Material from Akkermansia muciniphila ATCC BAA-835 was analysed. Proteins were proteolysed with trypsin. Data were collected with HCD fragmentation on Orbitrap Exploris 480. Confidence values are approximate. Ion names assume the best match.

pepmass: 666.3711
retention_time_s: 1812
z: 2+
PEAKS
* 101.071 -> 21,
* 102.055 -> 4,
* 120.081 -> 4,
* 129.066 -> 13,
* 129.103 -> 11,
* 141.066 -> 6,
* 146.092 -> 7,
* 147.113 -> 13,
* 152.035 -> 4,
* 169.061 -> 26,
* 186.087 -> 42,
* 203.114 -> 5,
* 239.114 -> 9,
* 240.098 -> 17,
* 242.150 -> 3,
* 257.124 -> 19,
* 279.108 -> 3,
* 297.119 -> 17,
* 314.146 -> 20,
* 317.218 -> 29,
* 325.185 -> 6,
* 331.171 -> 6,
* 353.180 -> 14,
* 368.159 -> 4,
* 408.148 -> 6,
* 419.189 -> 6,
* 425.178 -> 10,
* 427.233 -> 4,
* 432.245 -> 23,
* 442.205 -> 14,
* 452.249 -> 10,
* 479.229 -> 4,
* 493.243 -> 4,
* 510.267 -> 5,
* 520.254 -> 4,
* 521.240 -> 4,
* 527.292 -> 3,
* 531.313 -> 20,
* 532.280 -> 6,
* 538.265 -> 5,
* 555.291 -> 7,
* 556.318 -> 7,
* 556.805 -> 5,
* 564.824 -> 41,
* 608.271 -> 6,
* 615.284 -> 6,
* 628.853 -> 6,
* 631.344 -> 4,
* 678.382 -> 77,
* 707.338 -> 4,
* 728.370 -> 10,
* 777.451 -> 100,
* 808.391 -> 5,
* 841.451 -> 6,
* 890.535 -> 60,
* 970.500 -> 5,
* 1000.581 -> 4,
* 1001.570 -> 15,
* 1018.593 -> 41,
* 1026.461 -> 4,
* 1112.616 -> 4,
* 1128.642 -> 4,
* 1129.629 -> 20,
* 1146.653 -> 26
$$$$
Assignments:
  101.071 imm(Q)
  120.081 imm(F)
  129.103 y1-18
  147.113 y1
  169.061 b2-17
  186.087 b2
  242.150 internal QI
  257.124 internal QQ
  297.119 b3-17
  314.146 b3
  317.218 y3
  425.178 b4-17
  432.245 y4
  442.205 b4
  527.292 a5
  531.313 y5
  538.265 b5-17
  555.291 b5
  564.824 y10-18^2
  628.853 y11-18^2
  678.382 y6
  777.451 y7
  890.535 y8
  1000.581 y9-18
  1001.570 y9-17
  1018.593 y9
  1128.642 y10-18
  1129.629 y10-17
  1146.653 y10
First choice: GQQQIVFVDGLK (0.99)
Modified residues: none
Backbone bonds with an ion: 9 of 11
Species: Akkermansia muciniphila
Order not fixed by the main ion series: G1-Q2, G10-L11